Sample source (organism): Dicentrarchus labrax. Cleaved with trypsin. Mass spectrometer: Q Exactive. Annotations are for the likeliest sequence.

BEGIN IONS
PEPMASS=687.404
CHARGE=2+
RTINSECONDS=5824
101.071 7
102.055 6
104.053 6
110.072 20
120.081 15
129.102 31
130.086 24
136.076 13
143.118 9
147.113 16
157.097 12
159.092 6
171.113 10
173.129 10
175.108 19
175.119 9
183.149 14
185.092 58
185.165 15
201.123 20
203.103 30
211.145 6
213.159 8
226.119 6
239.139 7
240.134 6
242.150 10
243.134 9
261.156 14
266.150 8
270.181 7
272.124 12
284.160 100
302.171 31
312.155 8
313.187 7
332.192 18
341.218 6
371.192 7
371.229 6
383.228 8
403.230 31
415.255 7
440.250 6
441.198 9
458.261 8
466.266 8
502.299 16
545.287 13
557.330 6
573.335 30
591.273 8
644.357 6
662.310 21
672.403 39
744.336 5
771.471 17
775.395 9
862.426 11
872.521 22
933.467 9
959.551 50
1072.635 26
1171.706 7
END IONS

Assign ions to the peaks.
y1 at 147.113; y2 at 261.156; y3 at 332.192; y4 at 403.230; y5 at 502.299; y6 at 573.335; y7 at 672.403; y8 at 771.471; y10 at 959.551; y11 at 1072.635; y12 at 1171.706; b2 at 203.103; b3 at 302.171; b4 at 415.255; y1-H2O at 129.102; y1-NH3 at 130.086; b2-H2O at 185.092; b3-H2O at 284.160; a2 at 175.108; internal VA-CO at 143.118; internal VA at 171.113; internal TV-CO at 173.129; internal VL-CO at 185.165; internal TV at 201.123; internal VL at 213.159; internal AVA at 242.150; internal VVA at 270.181; internal AVAA at 313.187; internal VAVA at 341.218; internal TVVA at 371.229

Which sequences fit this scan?
TTVLSTVVAVAANK
P(correct): 0.99